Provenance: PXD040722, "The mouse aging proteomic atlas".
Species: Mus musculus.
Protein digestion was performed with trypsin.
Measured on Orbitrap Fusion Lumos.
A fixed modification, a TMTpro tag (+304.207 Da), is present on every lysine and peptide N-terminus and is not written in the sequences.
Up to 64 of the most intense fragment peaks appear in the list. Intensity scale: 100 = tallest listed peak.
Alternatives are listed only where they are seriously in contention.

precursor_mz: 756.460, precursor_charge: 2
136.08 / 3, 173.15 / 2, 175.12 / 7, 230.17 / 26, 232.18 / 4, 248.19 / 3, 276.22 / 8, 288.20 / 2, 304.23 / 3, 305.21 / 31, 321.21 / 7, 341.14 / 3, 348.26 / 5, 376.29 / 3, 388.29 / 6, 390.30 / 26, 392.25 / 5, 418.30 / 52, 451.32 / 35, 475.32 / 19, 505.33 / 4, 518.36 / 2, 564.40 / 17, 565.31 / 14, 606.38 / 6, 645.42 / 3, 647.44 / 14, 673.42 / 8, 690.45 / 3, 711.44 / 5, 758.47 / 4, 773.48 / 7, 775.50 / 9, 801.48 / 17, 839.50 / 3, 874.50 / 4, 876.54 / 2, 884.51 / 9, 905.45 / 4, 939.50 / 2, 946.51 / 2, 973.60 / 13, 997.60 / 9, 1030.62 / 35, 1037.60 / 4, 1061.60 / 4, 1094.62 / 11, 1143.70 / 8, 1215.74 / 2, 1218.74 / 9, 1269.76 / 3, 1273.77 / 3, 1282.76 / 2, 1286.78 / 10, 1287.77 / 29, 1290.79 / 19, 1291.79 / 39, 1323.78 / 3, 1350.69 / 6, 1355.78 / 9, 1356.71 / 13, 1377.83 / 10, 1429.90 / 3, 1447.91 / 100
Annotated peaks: {"y1 +K": 451.32, "y2 +L": 564.40, "y3 +M(ox)": 711.44, "y4 +Q": 839.50, "y6 +PT": 1037.60, "y7 +G": 1094.62, "b1 +L": 418.30, "b2 +G": 475.32, "b4 +PT": 673.42, "b5 +Q": 801.48, "b7 +M(ox)L": 1061.60, "y3-CH4SO": 647.44, "y4-CH4SO": 775.50, "y6-CH4SO": 973.60, "y7-CH4SO": 1030.62, "b6-CH4SO": 884.51, "b7-CH4SO": 997.60, "a1": 390.30, "a4": 645.42, "a5": 773.48, "intact tag": 305.21}
ID: LGPTQM(ox)LK
How sure: 99%
Modified residues: oxidation on M6
Formula: C55[13C]14H120N12[15N]4O18S
Protein: BPI fold-containing family B member 1 (Bpifb1, Q61114)
Residues whose order the peaks leave open: P3-T4